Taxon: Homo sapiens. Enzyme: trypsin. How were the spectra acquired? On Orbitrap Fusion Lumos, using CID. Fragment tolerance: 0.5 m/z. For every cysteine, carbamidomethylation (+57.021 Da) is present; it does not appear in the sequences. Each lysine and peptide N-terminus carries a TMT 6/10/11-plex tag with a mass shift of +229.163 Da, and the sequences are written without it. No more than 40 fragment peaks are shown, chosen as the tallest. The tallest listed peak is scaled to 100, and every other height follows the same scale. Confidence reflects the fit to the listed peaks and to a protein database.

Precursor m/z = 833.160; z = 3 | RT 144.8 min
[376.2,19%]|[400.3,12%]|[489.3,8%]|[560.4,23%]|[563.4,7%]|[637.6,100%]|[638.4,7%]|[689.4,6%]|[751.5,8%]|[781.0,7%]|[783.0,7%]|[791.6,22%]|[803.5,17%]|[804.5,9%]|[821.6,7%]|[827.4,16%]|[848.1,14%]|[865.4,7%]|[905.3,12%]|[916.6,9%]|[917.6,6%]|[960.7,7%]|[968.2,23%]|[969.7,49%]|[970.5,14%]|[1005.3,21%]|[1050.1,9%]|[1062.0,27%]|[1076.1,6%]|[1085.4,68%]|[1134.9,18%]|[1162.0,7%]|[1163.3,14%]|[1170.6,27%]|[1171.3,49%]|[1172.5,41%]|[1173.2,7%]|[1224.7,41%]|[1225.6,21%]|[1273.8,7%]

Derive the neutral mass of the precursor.
That works out to 2496.458 Da: (m/z − 1.00728) × 3.

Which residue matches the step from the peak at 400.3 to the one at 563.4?
The peaks are 163.1 apart, matching tyrosine (Y) with residue mass 163.1.

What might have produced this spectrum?
* VAYFQSALDKLNEAIK (99%)

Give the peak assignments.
{"y1": 376.2, "y2": 489.3, "y3": 560.4, "y4": 689.4, "y5": 803.5, "y6": 916.6, "y7": 1273.8, "y7^2": 637.6, "y9^2": 751.5, "y13^2": 968.2, "y14^2": 1050.1, "y15^2": 1085.4, "b2": 400.3, "b3": 563.4, "b9": 1224.7, "b10^2": 791.6, "b11^2": 848.1, "b12^2": 905.3, "b13^2": 969.7, "b14^2": 1005.3, "b15^2": 1062.0, "y15-H2O^2": 1076.1, "b13-H2O^2": 960.7, "parent-H2O^3": 827.4, "y5 isotope": 804.5, "y6 isotope": 917.6, "b9 isotope": 1225.6}

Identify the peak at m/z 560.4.
The peak at m/z 560.4 belongs to y3, i.e. the last 3 residues (AIK), charge 1+.